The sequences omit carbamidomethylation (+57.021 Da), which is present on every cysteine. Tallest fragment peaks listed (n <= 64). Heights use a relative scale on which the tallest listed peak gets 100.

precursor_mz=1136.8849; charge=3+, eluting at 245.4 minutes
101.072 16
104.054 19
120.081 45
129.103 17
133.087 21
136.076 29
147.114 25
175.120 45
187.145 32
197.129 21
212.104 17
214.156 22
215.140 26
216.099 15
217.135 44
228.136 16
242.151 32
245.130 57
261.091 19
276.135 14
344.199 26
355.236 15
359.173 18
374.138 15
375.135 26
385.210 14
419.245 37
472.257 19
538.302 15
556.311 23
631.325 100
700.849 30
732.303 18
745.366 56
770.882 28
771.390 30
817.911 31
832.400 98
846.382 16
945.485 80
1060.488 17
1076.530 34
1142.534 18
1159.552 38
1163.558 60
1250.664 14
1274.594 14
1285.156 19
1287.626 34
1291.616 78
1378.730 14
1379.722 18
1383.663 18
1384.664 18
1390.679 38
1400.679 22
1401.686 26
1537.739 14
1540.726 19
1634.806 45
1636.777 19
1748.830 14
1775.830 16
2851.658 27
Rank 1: QLLSNPEM[+15.9949]MVQIMENPFVQSMLSNPDLMR
Estimated confidence: 55%
Other contenders: QLLSNPEMM[+15.9949]VQIMENPFVQSMLSNPDLMR 45%
Protein's organism: Homo sapiens
Peak identities under the best match:
101.072 16 a1
104.054 19 imm M
120.081 45 imm F
129.103 17 none
133.087 21 none
136.076 29 none
147.114 25 none
175.120 45 y1
187.145 32 none
197.129 21 none
212.104 17 internal-NP
214.156 22 a2
215.140 26 none
216.099 15 internal-QS
217.135 44 internal-PF-CO
228.136 16 internal-VQ
242.151 32 b2
245.130 57 internal-PF
261.091 19 internal-ME
276.135 14 none
344.199 26 internal-PFV
355.236 15 b3
359.173 18 internal-MVQ
374.138 15 internal-PEM[+15.9949]
375.135 26 internal-MEN
385.210 14 none
419.245 37 y3
472.257 19 internal-MVQI
538.302 15 b5-H2O
556.311 23 b5
631.325 100 y5
700.849 30 none
732.303 18 internal-PEM[+15.9949]MVQ
745.366 56 y6
770.882 28 none
771.390 30 none
817.911 31 y14 2+
832.400 98 y7
846.382 16 none
945.485 80 y8
1060.488 17 b9
1076.530 34 y9
1142.534 18 b10-NH3
1159.552 38 b10
1163.558 60 y10
1250.664 14 none
1274.594 14 y11-NH3
1285.156 19 none
1287.626 34 b11
1291.616 78 y11
1378.730 14 none
1379.722 18 none
1383.663 18 b12-NH3
1384.664 18 b12-NH3 isotope
1390.679 38 y12
1400.679 22 b12
1401.686 26 b12 isotope
1537.739 14 y13
1540.726 19 none
1634.806 45 y14
1636.777 19 none
1748.830 14 y15
1775.830 16 none
2851.658 27 none

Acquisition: Source organism: Homo sapiens. Sample conditions: material: cell line; clinical group: cervical cancer; strain: ME180C13. The proteins were cleaved with trypsin. How were the ions fragmented? By HCD.